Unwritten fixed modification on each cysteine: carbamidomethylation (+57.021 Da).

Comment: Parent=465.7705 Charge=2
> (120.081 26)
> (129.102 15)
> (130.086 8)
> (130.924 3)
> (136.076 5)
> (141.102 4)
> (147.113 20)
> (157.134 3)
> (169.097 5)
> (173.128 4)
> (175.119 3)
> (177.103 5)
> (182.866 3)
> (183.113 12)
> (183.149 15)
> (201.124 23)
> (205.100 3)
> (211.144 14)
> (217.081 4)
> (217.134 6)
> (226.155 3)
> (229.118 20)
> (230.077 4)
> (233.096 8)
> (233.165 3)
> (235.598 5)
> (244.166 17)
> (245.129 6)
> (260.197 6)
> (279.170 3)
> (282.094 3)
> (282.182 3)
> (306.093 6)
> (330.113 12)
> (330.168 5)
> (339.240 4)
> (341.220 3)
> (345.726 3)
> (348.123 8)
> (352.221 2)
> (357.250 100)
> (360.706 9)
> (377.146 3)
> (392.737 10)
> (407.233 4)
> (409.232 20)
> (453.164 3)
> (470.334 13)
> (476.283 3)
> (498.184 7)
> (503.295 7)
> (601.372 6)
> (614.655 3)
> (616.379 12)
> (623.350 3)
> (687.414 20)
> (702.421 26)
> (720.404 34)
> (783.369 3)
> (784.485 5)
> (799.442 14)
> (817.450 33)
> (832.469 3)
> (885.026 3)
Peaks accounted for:
  147.113 y1
  260.197 y2
  357.250 y3
  470.334 y4
  601.372 y5
  702.421 y6
  817.450 y7
  409.232 y7²⁺
  229.118 b2
  330.168 b3
  129.102 y1-H2O
  130.086 y1-NH3
  339.240 y3-H2O
  799.442 y7-H2O
  201.124 a2
  183.149 internal IP-CO
  205.100 internal TM-CO
  211.144 internal IP
  217.081 internal DT
  233.096 internal TM
  330.113 internal DTM-H2O
  348.123 internal DTM
Possible sequences:
* IDTMIPLK (high, 99%)
PTMs: none
Precursor error: +0.9 ppm
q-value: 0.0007
From protein: Glycogen phosphorylase (GPH1, P06738)
Protein positions: 41-48
Organism: Saccharomyces cerevisiae
Termini: one end was not made by the enzyme
Order taken from the database: none

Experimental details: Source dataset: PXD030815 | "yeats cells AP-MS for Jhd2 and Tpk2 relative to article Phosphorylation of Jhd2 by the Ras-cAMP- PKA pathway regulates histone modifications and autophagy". Species of origin: Saccharomyces cerevisiae. Conditions of this sample: material: affinity-purified protein complexes from cell lysate; medium: YPD rich medium; time: grown to OD600 1.0; extract: anti-FLAG or IgG bead affinity purification, on-bead trypsin digest. Proteins were digested with trypsin. Fragmentation by HCD; spectra measured on Q Exactive HF.